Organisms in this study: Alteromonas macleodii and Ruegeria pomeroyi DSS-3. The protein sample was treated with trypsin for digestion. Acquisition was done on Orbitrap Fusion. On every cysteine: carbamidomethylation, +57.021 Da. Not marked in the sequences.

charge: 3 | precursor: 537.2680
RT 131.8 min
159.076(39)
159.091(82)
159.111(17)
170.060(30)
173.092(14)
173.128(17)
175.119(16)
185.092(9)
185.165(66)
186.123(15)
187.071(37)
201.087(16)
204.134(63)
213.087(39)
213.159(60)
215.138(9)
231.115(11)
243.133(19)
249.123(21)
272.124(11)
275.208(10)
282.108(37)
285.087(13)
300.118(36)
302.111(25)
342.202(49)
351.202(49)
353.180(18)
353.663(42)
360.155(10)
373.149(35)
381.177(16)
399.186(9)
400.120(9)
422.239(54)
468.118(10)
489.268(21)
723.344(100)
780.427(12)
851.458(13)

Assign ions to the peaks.
- y2 +GK, 204.13
- y3 +F, 351.20
- y4 +A, 422.24
- y6 +WD, 723.34
- b2 +VL, 213.16
- b3 +E, 342.20
- b4 +F, 489.27
- y2-18, 186.12
- y6-17(2+), 353.66
- a2, 185.17
- int(DA-28), 159.08
- int(PD-28), 185.09
- int(DA), 187.07
- int(PD), 213.09
- int(LE-28), 215.14
- int(LE), 243.13
- int(PDS-18), 282.11
- int(PDS), 300.12
- int(WD), 302.11
- int(FPD), 360.16
- int(WDA), 373.15
- int(PDSV), 399.19
- immonium W, 159.09

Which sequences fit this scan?
VLEFPDSVWDAFGK (confident, 99%)

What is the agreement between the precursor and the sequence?
The calculated m/z comes out at 537.2681, for an error of -0.1 ppm.

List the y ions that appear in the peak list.
y2, y3, y4 and y6.

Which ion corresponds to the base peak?
That peak, m/z 723.344, is y6: the last 6 residues (WDAFGK), charge 1+.

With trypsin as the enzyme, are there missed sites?
There are none.